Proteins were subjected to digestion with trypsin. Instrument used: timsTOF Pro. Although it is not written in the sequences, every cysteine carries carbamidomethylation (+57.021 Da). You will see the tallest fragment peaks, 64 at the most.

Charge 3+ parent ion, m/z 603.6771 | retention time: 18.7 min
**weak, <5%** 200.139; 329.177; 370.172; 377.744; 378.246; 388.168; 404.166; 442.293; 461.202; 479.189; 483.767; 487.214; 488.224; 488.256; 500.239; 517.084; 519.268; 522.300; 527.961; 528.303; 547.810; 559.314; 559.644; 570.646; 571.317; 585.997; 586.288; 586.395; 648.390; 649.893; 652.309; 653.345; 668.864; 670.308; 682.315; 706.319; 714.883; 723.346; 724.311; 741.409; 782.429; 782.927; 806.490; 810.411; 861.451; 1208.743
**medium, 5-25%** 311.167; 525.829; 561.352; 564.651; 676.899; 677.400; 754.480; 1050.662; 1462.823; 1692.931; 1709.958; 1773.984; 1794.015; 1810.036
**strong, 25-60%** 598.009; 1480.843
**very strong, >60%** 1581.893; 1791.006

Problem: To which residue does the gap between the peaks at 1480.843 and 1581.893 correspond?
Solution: It works out to 101.050, which fits threonine (T) (residue mass 101.048).

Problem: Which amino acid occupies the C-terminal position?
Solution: The residue is lysine (K).

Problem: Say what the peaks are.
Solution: y6 = 586.395; y8 +PA = 754.480; y8(2+) = 377.744; y11 +PAK = 1050.662; y11(2+) = 525.829; y12(2+) +A = 561.352; y13 +S = 1208.743; y14(2+) +S = 648.390; y15(2+) +G = 676.899; y16 +Q = 1480.843; y17 +T = 1581.893; y18 +Q = 1709.958; b3 +VQT = 329.177; b17(2+) = 782.429; y16-H2O = 1462.823; y17-NH3(2+) = 782.927; y18-NH3 = 1692.931; b3-H2O = 311.167; b7-H2O = 670.308; b11-H2O(2+) = 519.268; b14-NH3(2+) = 653.345; a2 = 200.139; parent-NH3(3+) = 598.009; y15(2+)+i = 677.400

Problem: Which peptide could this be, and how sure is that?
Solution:
- VQTQGSSAPAKPAVVAAVK	99%

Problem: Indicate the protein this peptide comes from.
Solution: Stalk-specific protein X (stpX, A0A0H3C927), residues 133 to 151.

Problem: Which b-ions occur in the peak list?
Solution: b3 and b17.

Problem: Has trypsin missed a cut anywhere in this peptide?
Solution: No site was missed.